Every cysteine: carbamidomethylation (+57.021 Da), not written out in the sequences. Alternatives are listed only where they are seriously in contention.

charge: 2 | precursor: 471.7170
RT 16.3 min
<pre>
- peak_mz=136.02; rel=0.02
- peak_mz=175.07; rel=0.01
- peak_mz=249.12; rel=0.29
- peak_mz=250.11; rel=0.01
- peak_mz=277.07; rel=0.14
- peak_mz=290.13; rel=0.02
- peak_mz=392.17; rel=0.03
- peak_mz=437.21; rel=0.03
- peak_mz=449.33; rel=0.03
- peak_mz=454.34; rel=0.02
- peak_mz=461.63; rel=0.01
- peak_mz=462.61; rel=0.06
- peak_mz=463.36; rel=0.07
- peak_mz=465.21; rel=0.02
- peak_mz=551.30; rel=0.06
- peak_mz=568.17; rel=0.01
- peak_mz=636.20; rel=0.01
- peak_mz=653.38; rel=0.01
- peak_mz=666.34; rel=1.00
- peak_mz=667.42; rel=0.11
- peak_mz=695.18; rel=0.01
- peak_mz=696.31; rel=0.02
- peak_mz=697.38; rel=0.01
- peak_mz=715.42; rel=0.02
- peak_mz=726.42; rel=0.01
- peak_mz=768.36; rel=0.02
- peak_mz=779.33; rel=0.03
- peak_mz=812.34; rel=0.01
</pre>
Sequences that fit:
* YIDNFDR [high]
Monoisotopic mass: 941.4243 Da
Matched intensity: 85%
Bond coverage: 6 of 6
Observed mass: 941.419 Da
Residues the ladder does not order: none
Peak labels:
y1: 175.07
a2: 249.12
b2: 277.07
y2: 290.13
b3: 392.17
y3: 437.21
precursor-H2O++: 462.61
y4: 551.30
y5: 666.34
y5 13C: 667.42
b6: 768.36
y6: 779.33

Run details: The sample under study is from Doryteuthis pealeii. Sample conditions: extract: SDS-PAGE in-gel tryptic digest. enzyme=trypsin. Acquired on LTQ Orbitrap with CID. Fragment m/z values are accurate only to about 0.5.